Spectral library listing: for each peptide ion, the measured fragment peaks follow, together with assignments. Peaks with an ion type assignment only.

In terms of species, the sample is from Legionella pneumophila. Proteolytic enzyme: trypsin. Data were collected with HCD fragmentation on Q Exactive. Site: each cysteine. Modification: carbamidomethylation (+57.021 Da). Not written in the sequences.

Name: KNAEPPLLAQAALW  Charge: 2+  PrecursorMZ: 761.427
101.071;211 = Imm-Q
157.134;155 = int. LA-CO
159.092;333 = Imm-W
183.149;126 = int. PL-CO
185.128;116 = int. LA
186.087;254 = int. NA
199.180;142 = int. LL-CO
200.103;314 = int. AQ
205.097;999 = y1
211.144;149 = int. PL
227.175;157 = int. LL
271.140;202 = int. AQA
308.197;156 = int. PPL
315.130;124 = int. NAE
318.181;763 = y2
421.281;252 = int. PPLL
425.214;128 = b4-H2O
426.198;164 = b4-NH3
432.253;156 = b8²⁺
443.225;686 = b4
467.771;424 = b9²⁺
492.318;215 = int. PPLLA
531.801;286 = b10²⁺
567.319;887 = b11²⁺
602.838;208 = b12²⁺
620.377;329 = int. PPLLAQ
750.414;342 = b7
863.498;420 = b8
934.536;316 = b9
1079.625;236 = y10
1133.632;150 = b11
1204.669;507 = b12
1317.756;120 = b13
Assignment confidence: 99%

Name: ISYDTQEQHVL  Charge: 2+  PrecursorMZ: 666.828
110.072;102 = Imm-H
136.076;999 = Imm-Y
173.129;278 = a2
201.124;269 = b2
223.108;143 = int. SY-CO
230.114;43 = int. TQ
231.171;31 = y2
237.135;63 = int. HV
251.103;104 = int. SY
279.098;94 = int. YD
346.176;39 = b3-H2O
366.130;58 = int. SYD
368.230;148 = y3
395.168;32 = int. EQH
479.215;28 = b4
479.262;30 = y4-NH3
494.237;43 = int. EQHV
496.289;55 = y4
607.321;31 = y5-H2O
625.331;64 = y5
736.362;31 = y6-NH3
753.391;47 = y6
854.438;155 = y7
951.454;33 = y8-H2O
969.466;171 = y8
1132.529;136 = y9
1201.550;32 = b10
1219.562;144 = y10
Assignment confidence: 99%

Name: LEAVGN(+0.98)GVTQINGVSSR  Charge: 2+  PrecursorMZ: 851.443
143.118;156 = int. AV-CO
171.113;87 = int. AV
175.119;49 = y1
201.087;40 = int. EA
201.123;25 = int. VT
215.139;189 = a2
228.134;36 = int. IN
243.134;684 = b2
262.151;55 = y2
282.145;31 = int. EAV-H2O
296.160;26 = b3-H2O
300.155;72 = int. EAV
314.171;999 = b3
329.145;60 = int. VGN(+0.98)G
343.161;27 = int. AVGN(+0.98)
349.183;301 = y3
357.176;25 = int. EAVG
385.244;226 = a4
413.239;93 = b4
442.266;32 = a5
448.251;35 = y4
470.260;26 = b5
505.272;179 = y5
619.316;327 = y6
624.299;27 = b7-H2O
642.309;40 = b7
645.326;119 = y13²⁺
694.860;57 = y14²⁺
732.399;224 = y7
741.377;26 = b8
860.458;192 = y8
944.479;33 = y9-NH3
961.506;634 = y9
1060.574;136 = y10
1117.595;274 = y11
1215.600;22 = y12-NH3
1232.622;292 = y12
1271.634;65 = y13-H2O
1289.644;932 = y13
1388.712;117 = y14
1459.750;65 = y15
Assignment confidence: 99%

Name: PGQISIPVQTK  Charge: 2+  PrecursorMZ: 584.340
101.071;192 = Imm-Q
127.087;36 = a2
129.102;47 = y1-H2O
130.086;26 = y1-NH3
147.113;60 = y1
155.081;128 = b2
169.133;19 = int. PV-CO
173.129;27 = int. IS-CO
186.087;46 = int. GQ
197.128;45 = int. PV
201.123;19 = int. IS
214.155;62 = int. QI-CO
230.150;26 = y2-H2O
242.150;25 = int. QI
248.160;112 = y2
255.145;99 = a3
283.140;910 = b3
299.171;18 = int. GQI
325.187;135 = int. PVQ
358.208;61 = y3-H2O
359.192;60 = y3-NH3
368.229;168 = a4
376.219;112 = y3
379.197;28 = b4-NH3
396.224;158 = b4
397.244;16 = int. SIPV
426.234;46 = int. PVQT
455.261;18 = a5
465.245;75 = b5-H2O
466.229;22 = b5-NH3
475.287;29 = y4
483.256;63 = b5
498.297;52 = y9-H2O²⁺
554.330;68 = y5-H2O
555.313;17 = y5-NH3
568.345;20 = a6
572.340;999 = y5
575.827;22 = p-NH3²⁺
578.330;84 = b6-H2O
596.339;46 = b6
685.424;126 = y6
754.443;30 = y7-H2O
772.456;501 = y7
867.528;16 = y8-H2O
885.540;216 = y8
996.573;27 = y9-NH3
1013.599;31 = y9
1053.595;27 = y10-NH3
1070.620;147 = y10
Assignment confidence: 99%

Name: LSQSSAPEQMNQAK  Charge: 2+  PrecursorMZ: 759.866
101.071;243 = Imm-Q
129.102;30 = y1-H2O
147.113;38 = y1
173.128;41 = a2
183.113;33 = b2-H2O
188.103;22 = int. SQ-CO
198.087;47 = int. SQ-H2O
200.139;22 = y2-H2O
201.123;46 = b2
216.098;138 = int. SQ
218.150;48 = y2
228.098;39 = int. SSA-H2O
246.108;24 = int. SSA
285.119;61 = int. SQS-H2O
303.130;60 = int. SQS
311.171;85 = b3-H2O
329.182;62 = b3
355.161;45 = int. PEQ
398.203;41 = b4-H2O
416.214;45 = b4
460.251;94 = y4
473.226;43 = y8²⁺
485.235;31 = b5-H2O
486.202;21 = int. PEQM
556.272;74 = b6-H2O
574.285;26 = b6
591.292;76 = y5
600.245;22 = int. PEQMN
650.801;69 = y12-H2O²⁺
719.351;85 = y6
728.302;28 = int. PEQMNQ
848.394;33 = y7
945.446;999 = y8
1016.483;218 = y9
1103.515;180 = y10
1190.547;238 = y11
1301.577;28 = b12
Assignment confidence: 99%

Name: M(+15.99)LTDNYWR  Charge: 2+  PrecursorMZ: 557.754
136.076;68 = Imm-Y
158.092;58 = y1-NH3
175.119;368 = y1
197.128;200 = b2-CH4SO
233.132;999 = a2
261.127;321 = b2
298.176;72 = b3-CH4SO
344.172;61 = y2-NH3
361.198;172 = y2
524.262;123 = y3
525.754;111 = p-CH4SO²⁺
621.277;60 = y4-NH3
638.304;443 = y4
753.331;353 = y5
836.368;120 = y6-H2O
854.379;984 = y6
967.463;170 = y7
Assignment confidence: 99%